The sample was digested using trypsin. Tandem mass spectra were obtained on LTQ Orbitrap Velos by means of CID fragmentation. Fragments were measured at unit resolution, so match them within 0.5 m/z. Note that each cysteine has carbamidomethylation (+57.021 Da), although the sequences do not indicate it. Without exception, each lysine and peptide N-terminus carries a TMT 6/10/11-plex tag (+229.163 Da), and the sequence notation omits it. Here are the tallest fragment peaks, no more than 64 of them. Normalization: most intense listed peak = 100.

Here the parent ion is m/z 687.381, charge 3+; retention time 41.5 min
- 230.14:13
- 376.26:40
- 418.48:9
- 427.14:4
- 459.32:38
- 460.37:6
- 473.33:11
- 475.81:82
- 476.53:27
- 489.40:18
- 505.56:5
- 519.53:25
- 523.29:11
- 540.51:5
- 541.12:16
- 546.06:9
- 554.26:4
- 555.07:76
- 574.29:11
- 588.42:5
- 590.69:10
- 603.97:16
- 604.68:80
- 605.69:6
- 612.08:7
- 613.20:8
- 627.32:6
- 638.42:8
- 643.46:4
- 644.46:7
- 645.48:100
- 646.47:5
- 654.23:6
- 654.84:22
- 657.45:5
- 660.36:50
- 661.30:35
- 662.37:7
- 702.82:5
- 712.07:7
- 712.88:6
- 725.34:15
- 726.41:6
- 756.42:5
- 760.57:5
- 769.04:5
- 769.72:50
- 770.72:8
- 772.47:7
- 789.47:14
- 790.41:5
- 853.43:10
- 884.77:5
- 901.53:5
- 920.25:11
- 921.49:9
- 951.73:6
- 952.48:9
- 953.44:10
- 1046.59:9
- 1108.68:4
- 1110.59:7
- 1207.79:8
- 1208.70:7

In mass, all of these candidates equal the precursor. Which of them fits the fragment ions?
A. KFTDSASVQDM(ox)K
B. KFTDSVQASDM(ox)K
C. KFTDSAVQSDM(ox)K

C, KFTDSAVQSDM(ox)K. Looking at matched b and y ions, we get 14 for A, 11 for B and 19 for C.

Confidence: very high
Fragment matches:
376.26  y1
418.48  b3(2+)
475.81  b4(2+)
519.53  b5(2+)
523.29  y2
546.06  b6-18(2+)
555.07  b6(2+)
604.68  b7(2+)
613.20  y9(2+)
638.42  y3
654.84  y10-18(2+)
712.07  b9(2+)
725.34  y4
726.41  y4 13C
760.57  b10-18(2+)
769.72  b10(2+)
853.43  y5
952.48  y6
1108.68  b6
1110.59  y8
1207.79  b7
1208.70  b7 13C